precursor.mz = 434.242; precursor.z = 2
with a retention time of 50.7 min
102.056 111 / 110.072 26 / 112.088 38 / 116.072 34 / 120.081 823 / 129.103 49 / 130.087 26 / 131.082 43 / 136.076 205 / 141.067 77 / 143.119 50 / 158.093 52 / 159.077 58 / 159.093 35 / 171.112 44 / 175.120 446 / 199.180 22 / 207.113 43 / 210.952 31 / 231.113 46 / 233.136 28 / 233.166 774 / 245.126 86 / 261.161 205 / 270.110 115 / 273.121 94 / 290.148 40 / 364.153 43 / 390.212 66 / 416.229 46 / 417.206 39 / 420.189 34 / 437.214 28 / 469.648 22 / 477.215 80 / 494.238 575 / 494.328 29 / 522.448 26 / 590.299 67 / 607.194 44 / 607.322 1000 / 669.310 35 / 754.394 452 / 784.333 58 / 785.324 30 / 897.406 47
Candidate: IFIGFDR (prob. 99%)
Formula: C42H62N10O10
Calculated mass: 866.4650 Da
Intensity explained: 76%
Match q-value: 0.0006
Source protein: Mitochondrial aspartate-glutamate transporter AGC1 (AGC1, Q12482)
Precursor neutral mass: 866.469 Da
Peak labels: 112.088 = imm R-NH3, 120.081 = imm F, 143.119 = int(IG-CO), 158.093 = y1-NH3, 171.112 = int(IG), 175.120 = y1, 233.166 = a2, 261.161 = b2, 273.121 = y2-NH3, 290.148 = y2, 420.189 = y3-NH3, 437.214 = y3, 477.215 = y4-NH3, 494.238 = y4, 590.299 = y5-NH3, 607.322 = y5, 754.394 = y6

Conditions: The analysed material came from Saccharomyces cerevisiae. Conditions of this sample: material: mitochondria; genotype: wild type; method: Orbitrap Exploris 480, DDA positive mode. Enzymatic digestion was performed using trypsin. Spectra were acquired by HCD fragmentation.